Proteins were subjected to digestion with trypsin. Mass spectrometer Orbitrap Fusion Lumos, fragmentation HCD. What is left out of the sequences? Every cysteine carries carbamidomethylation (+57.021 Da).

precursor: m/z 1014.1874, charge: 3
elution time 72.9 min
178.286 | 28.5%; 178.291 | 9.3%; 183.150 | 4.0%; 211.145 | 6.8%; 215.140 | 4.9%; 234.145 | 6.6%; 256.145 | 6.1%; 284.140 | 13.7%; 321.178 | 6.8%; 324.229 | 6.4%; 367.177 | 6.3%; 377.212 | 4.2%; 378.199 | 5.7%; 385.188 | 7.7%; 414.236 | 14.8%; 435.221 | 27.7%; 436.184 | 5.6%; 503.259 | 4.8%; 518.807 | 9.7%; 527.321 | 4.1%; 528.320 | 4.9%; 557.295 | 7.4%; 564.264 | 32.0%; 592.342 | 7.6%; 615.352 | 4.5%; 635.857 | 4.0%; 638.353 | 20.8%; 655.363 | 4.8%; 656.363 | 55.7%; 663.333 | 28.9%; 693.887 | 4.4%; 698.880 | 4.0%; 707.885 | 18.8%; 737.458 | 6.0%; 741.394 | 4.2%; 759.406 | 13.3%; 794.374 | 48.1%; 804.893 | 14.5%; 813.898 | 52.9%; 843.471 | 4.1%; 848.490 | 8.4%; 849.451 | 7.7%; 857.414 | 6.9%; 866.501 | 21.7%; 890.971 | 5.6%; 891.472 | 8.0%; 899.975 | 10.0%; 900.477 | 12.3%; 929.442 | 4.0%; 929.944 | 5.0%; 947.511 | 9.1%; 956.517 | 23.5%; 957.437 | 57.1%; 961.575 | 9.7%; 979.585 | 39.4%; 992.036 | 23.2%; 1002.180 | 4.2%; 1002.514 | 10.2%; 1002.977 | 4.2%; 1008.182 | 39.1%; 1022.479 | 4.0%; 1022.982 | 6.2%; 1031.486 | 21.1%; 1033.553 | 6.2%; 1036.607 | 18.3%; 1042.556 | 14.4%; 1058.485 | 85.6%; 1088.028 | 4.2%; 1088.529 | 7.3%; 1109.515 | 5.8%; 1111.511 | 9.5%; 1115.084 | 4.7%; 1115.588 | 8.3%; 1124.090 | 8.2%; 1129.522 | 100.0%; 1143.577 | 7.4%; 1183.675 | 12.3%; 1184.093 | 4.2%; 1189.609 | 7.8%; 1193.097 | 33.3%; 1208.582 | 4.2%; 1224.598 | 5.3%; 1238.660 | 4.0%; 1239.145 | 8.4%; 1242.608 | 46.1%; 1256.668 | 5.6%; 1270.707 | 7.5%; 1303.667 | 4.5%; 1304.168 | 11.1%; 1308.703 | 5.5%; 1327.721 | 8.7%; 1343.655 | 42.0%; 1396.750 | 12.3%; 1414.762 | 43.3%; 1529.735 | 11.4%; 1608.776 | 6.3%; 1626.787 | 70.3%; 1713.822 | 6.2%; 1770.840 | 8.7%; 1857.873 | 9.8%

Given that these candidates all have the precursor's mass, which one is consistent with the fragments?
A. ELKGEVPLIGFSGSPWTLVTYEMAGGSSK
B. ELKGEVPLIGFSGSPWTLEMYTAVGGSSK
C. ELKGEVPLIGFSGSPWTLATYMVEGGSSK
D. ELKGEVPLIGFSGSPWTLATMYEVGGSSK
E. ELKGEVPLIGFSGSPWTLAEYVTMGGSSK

Choice C, ELKGEVPLIGFSGSPWTLATYMVEGGSSK.

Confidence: confident, 98%
Assignments:
| m/z | ion |
|---|---|
| 234.145 | y2 |
| 321.178 | y3 |
| 378.199 | y4 |
| 435.221 | y5 |
| 564.264 | y6 |
| 663.333 | y7 |
| 794.374 | y8 |
| 957.437 | y9 |
| 1058.485 | y10 |
| 1129.522 | y11 |
| 1242.608 | y12 |
| 1343.655 | y13 |
| 1529.735 | y14 |
| 1626.787 | y15 |
| 813.898 | y15^2+ |
| 1713.822 | y16 |
| 857.414 | y16^2+ |
| 1770.840 | y17 |
| 1857.873 | y18 |
| 929.442 | y18^2+ |
| 1002.977 | y19^2+ |
| 1031.486 | y20^2+ |
| 1088.028 | y21^2+ |
| 1193.097 | y23^2+ |
| 557.295 | b5 |
| 656.363 | b6 |
| 377.212 | b7^2+ |
| 866.501 | b8 |
| 979.585 | b9 |
| 1036.607 | b10 |
| 518.807 | b10^2+ |
| 1183.675 | b11 |
| 592.342 | b11^2+ |
| 1270.707 | b12 |
| 635.857 | b12^2+ |
| 1327.721 | b13 |
| 1414.762 | b14 |
| 707.885 | b14^2+ |
| 849.451 | b16^2+ |
| 899.975 | b17^2+ |
| 956.517 | b18^2+ |
| 992.036 | b19^2+ |
| 1042.556 | b20^2+ |
| 1124.090 | b21^2+ |
| 1189.609 | b22^2+ |
| 1239.145 | b23^2+ |
| 1303.667 | b24^2+ |
| 1111.511 | y11-H2O |
| 1224.598 | y12-H2O |
| 1608.776 | y15-H2O |
| 804.893 | y15-H2O^2+ |
| 1022.479 | y20-H2O^2+ |
| 1022.982 | y20-NH3^2+ |
| 1184.093 | y23-H2O^2+ |
| 638.353 | b6-H2O |
| 848.490 | b8-H2O |
| 961.575 | b9-H2O |
| 655.363 | b13-H2O^2+ |
| 1396.750 | b14-H2O |
| 698.880 | b14-H2O^2+ |
| 890.971 | b17-H2O^2+ |
| 947.511 | b18-H2O^2+ |
| 1033.553 | b20-H2O^2+ |
| 1115.084 | b21-H2O^2+ |
| 1115.588 | b21-NH3^2+ |
| 215.140 | a2 |
| 1008.182 | parent-H2O^3+ |
| 183.150 | internal PL-CO |
| 211.145 | internal PL |
| 256.145 | internal PW-CO |
| 284.140 | internal PW |
| 324.229 | internal PLI |
| 367.177 | internal PWT-H2O |
| 385.188 | internal PWT |
| 414.236 | internal KGEV |
| 528.320 | internal PLIGF |
| 615.352 | internal PLIGFS |
| 891.472 | b17-H2O^2+ isotope |
| 900.477 | b17^2+ isotope |
| 929.944 | y18^2+ isotope |
| 1088.529 | y21^2+ isotope |
| 1304.168 | b24^2+ isotope |